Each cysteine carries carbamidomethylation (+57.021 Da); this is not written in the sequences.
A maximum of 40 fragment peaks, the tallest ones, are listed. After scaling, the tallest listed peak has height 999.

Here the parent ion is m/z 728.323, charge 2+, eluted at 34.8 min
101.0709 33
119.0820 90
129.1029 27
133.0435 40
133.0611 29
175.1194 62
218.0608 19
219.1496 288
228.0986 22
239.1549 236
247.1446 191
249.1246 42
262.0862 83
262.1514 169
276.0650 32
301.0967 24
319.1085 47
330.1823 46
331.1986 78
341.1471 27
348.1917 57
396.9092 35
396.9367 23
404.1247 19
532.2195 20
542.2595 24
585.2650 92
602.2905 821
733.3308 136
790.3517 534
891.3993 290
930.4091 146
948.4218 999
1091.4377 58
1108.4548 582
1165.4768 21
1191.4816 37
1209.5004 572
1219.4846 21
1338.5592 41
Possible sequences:
* VFTCGTGMPNESR, 0.99
PTMs: only the fixed ones
Theoretical neutral mass: 1454.6282 Da
From protein: Periplasmic binding protein domain-containing protein (TPHV1_210032, A0A0B7GT29)
Location: 254-266
Stretches of unproven order: V1-F2, P9-E11
Peak annotations: 948.4218 [y9+], 602.2905 [y5+], 1108.4548 [y10+], 1209.5004 [y11+], 790.3517 [y7+], 891.3993 [y8+], 219.1496 [a2+], 247.1446 [b2+], 262.1514 [y2+], 930.4091 [y9-H2O+], 733.3308 [y6+], 585.2650 [y5-NH3+], 262.0862 [internal TC], 175.1194 [y1+], 348.1917 [b3+], 319.1085 [internal TCG], 330.1823 [b3-H2O+], 249.1246 [internal FT], 1338.5592 [y12-H2O+], 133.0435 [imm. C(cam)], 1191.4816 [y11-H2O+], 341.1471 [internal PNE], 301.0967 [internal TCG-H2O], 218.0608 [internal CG]

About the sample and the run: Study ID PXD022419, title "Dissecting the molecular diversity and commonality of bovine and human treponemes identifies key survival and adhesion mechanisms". The sample: organism: Treponema phagedenis; material: cell pellet. The protein sample was treated with trypsin for digestion. Mass spectrometer: Q Exactive.